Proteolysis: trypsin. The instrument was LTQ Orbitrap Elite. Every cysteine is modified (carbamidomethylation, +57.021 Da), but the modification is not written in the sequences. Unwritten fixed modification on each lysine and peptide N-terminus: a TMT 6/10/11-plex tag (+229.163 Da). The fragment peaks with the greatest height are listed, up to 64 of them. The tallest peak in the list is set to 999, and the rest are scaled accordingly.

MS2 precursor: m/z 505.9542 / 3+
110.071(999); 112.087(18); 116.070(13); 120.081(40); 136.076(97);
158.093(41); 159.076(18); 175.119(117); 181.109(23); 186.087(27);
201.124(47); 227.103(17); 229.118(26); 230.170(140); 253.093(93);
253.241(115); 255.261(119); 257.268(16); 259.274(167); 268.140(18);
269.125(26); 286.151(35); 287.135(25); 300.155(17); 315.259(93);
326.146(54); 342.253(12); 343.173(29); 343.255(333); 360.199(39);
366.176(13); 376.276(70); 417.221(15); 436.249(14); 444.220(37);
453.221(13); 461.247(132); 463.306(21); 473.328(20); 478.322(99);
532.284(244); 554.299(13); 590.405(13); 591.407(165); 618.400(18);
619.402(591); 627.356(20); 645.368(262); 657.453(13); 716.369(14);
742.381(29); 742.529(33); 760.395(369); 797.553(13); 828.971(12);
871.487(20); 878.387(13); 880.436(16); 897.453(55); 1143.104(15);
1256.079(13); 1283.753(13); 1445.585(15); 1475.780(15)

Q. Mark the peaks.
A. immonium H = 110.071; immonium R-NH3 = 112.087; immonium Y = 136.076; y_1-NH3 = 158.093; int(TG) = 159.076; y_1 = 175.119; int(GQ) = 186.087; int(DL-CO) = 201.124; int(DL) = 229.118; whole tag = 230.170; int(HD) = 253.093; int(TGQ-H2O) = 269.125; y_2-NH3 = 286.151; int(TGQ) = 287.135; int(DLA) = 300.155; a_1 = 315.259; y_3-NH3 = 343.173; b_1 = 343.255; y_3 = 360.199; int(IHD) = 366.176; b_5++ = 436.249; y_4-NH3 = 444.220; y_4 = 461.247; a_2 = 478.322; y_5 = 532.284; a_3 = 591.407; b_3 = 619.402; y_6-H2O = 627.356; y_6 = 645.368; y_7-H2O = 742.381; y_7 = 760.395; b_5 = 871.487; y_8 = 897.453

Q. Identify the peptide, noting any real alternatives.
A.
1. LYIHDLATGQR: very strong

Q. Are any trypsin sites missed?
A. No.